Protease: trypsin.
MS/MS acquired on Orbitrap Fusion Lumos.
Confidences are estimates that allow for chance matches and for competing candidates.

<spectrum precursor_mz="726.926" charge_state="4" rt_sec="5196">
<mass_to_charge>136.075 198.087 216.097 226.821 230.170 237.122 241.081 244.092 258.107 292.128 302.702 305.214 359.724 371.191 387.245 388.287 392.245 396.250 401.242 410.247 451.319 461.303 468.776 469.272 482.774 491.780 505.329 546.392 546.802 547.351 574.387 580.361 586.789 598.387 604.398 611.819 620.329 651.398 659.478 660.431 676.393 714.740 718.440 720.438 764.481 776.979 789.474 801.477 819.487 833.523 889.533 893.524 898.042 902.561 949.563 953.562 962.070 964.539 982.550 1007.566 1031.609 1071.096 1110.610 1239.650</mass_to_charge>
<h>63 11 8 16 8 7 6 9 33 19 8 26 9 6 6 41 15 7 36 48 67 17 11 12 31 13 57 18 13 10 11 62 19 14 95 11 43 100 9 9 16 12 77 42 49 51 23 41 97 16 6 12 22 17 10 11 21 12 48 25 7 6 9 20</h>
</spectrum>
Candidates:
* [TMTpro]-SLVNTYQEILK[TMTpro]NELAEK[TMTpro] (very strong)
PTMs: a TMTpro tag on the N-terminus, a TMTpro tag on K11 and a TMTpro tag on K17 | Elemental formula: C112[13C]21H221N25[15N]6O39 | Theoretical neutral mass: 2903.6790 Da | Explained intensity: 74% | Cleavages seen: 16 of 16 | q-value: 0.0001 | Neutral mass: 2903.675 Da | Order taken from the database: none
Peaks accounted for: [(136.075, "immonium Y"), (198.087, "int NT-H2O"), (216.097, "int NT"), (244.092, "int NE"), (258.107, "int QE"), (292.128, "int YQ"), (305.214, "tag ion"), (371.191, "int QEI"), (392.245, "b1"), (451.319, "y1"), (505.329, "b2"), (546.392, "int LK[TMTpro]"), (547.351, "int K[TMTpro]N"), (580.361, "y2"), (604.398, "b3"), (651.398, "y3"), (659.478, "int ILK[TMTpro]"), (660.431, "int LK[TMTpro]N"), (676.393, "int K[TMTpro]NE"), (718.440, "b4"), (720.438, "y7++"), (764.481, "y4"), (776.979, "y8++"), (789.474, "int LK[TMTpro]NE"), (801.477, "b5-H2O"), (819.487, "b5"), (833.523, "y9++"), (889.533, "y10-NH3++"), (893.524, "y5"), (898.042, "y10++"), (949.563, "b11++"), (953.562, "y11-NH3++"), (962.070, "y11++"), (964.539, "b6-H2O"), (982.550, "b6"), (1007.566, "y6"), (1071.096, "b13++"), (1110.610, "b7"), (1239.650, "b8")]